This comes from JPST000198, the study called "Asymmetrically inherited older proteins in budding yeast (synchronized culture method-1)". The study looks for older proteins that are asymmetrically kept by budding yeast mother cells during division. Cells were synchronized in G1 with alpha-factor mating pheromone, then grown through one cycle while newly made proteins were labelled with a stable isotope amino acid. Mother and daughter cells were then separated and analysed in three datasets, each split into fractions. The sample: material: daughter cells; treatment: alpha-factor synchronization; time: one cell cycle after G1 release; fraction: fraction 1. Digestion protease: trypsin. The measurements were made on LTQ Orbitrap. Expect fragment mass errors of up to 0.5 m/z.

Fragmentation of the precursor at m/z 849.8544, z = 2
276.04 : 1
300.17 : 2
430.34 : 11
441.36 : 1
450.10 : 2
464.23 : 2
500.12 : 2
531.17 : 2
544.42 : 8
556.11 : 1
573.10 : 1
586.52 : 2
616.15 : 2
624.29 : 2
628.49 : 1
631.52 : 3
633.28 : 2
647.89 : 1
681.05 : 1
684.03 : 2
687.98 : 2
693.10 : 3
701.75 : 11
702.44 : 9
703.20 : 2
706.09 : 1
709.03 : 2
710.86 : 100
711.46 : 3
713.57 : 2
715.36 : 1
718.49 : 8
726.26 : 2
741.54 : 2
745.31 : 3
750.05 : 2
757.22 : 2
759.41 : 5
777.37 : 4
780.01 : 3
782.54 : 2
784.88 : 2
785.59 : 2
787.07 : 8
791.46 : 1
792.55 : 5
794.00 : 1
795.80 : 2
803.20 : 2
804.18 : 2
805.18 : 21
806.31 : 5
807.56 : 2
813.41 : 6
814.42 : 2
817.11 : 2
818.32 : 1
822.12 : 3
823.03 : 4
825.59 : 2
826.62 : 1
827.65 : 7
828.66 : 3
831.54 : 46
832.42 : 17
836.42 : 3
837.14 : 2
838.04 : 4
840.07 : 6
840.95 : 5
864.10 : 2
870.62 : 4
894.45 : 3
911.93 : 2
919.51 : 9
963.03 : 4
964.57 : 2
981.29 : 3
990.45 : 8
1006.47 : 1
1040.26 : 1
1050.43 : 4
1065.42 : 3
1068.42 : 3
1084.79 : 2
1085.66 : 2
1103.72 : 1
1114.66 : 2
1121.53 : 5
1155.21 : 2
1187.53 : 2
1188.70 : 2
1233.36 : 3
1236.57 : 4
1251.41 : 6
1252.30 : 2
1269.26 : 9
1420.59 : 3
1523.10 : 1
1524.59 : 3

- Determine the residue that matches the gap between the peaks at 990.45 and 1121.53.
  Peak-to-peak difference 131.08; matches methionine (M), residue mass 131.04.

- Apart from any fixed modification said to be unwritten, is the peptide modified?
  No modification to report.

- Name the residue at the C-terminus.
  That is arginine (R).

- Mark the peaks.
  430.34 y4; 544.42 y5; 631.52 y6; 718.49 y7; 805.18 y8; 919.51 y9; 990.45 y10; 1121.53 y11; 1236.57 y12; 710.86 y14++; 792.55 y15++; 894.45 b8; 981.29 b9; 1068.42 b10; 1269.26 b12; 1524.59 b15; 701.75 y14-H2O++; 1050.43 b10-H2O; 1251.41 b12-H2O; 806.31 y8 13C; 1252.30 b12-H2O 13C

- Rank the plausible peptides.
  DYPSDMANSSSNPASR
Confidence in the match: 99%

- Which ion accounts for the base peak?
  The ion y14++ gives the peak at m/z 710.86; it corresponds to the last 14 residues (PSDMANSSSNPASR), charge 2+.

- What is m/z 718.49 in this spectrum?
  m/z 718.49 corresponds to y7, i.e. the last 7 residues (SSNPASR), charge 1+.

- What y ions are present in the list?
  y4, y5, y6, y7, y8, y9, y10, y11, y12, y14 and y15.

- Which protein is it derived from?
  Heme-responsive zinc finger transcription factor HAP1 (HAP1, P0CE41), residues 400 to 415.